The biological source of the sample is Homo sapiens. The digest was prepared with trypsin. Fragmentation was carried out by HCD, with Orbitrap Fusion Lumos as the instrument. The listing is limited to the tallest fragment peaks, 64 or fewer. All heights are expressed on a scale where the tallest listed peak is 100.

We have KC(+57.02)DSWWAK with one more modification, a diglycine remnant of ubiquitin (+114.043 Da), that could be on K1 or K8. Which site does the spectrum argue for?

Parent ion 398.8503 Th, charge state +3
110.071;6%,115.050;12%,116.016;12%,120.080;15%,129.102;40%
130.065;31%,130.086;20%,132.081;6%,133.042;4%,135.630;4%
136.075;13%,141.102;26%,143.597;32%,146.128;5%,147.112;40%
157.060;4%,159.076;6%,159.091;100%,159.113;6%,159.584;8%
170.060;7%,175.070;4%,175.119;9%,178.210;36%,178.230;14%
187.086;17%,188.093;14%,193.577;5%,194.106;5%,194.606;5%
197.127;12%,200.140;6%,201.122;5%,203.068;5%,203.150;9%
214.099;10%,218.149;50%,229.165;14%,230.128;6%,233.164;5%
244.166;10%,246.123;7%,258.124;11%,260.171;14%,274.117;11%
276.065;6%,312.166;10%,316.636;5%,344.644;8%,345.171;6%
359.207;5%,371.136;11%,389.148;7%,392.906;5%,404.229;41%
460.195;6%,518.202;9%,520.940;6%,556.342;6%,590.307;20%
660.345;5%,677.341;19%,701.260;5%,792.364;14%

The answer is K1, corresponding to K(+114.04)C(+57.02)DSWWAK. Evidence: y1 at 147.112, y2 at 218.149 and y3 at 404.229. Fits K1. Does not fit K8.

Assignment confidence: 99%
What each peak is: y1 (147.112), y2 (218.149), y3 (404.229), y4 (590.307), y5 (677.341), y6 (792.364), b3 (518.202), y1-H2O (129.102), y1-NH3 (130.086), y2-H2O (200.140), y2-NH3 (201.122), y3-NH3 2+ (194.106), b2-NH3 2+ (193.577), internal-DSW-H2O (371.136), internal-DSW (389.148), internal-SWW (460.195), C(cam) immonium (133.042), W immonium (159.091)